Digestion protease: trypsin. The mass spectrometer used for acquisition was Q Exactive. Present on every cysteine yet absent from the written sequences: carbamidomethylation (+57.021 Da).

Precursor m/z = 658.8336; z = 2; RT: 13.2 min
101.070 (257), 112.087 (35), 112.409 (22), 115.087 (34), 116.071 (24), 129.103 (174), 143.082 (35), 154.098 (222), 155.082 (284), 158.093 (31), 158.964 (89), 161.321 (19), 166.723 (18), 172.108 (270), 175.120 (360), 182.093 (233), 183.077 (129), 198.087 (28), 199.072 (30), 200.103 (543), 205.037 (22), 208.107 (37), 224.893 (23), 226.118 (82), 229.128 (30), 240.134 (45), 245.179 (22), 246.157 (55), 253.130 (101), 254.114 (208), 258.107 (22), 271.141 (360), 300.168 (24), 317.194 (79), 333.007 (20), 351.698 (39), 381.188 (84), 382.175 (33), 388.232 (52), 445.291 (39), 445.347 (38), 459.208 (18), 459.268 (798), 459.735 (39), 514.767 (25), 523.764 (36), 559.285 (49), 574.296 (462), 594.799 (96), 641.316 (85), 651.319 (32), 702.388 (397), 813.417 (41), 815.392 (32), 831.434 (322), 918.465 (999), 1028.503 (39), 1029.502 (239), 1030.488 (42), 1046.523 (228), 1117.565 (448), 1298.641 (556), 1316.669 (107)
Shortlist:
- QAAQSEKDAAAAR, 99%
Mods: none
Monoisotopic mass: 1315.6480 Da
Mass error: +3.5 ppm
Matched intensity: 77%
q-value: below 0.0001
Assignments: y1 = 175.12 | y2 = 246.16 | y3 = 317.19 | y4 = 388.23 | y5 = 459.27 | y6 = 574.30 | y7 = 702.39 | y7++ = 351.70 | y8 = 831.43 | y9 = 918.47 | y9++ = 459.74 | y10 = 1046.52 | y10++ = 523.76 | y11 = 1117.57 | y11++ = 559.29 | y12++ = 594.80 | b2 = 200.10 | b3 = 271.14 | y1-NH3 = 158.09 | y2-NH3 = 229.13 | y3-NH3 = 300.17 | y8-H2O = 813.42 | y10-NH3 = 1029.50 | b2-H2O = 182.09 | b2-NH3 = 183.08 | b3-H2O = 253.13 | b3-NH3 = 254.11 | b4-H2O = 381.19 | b4-NH3 = 382.18 | a1 = 101.07 | a2 = 172.11 | int. AA-CO = 115.09 | int. AA = 143.08 | int. DAA = 258.11 | immonium R-NH3 = 112.09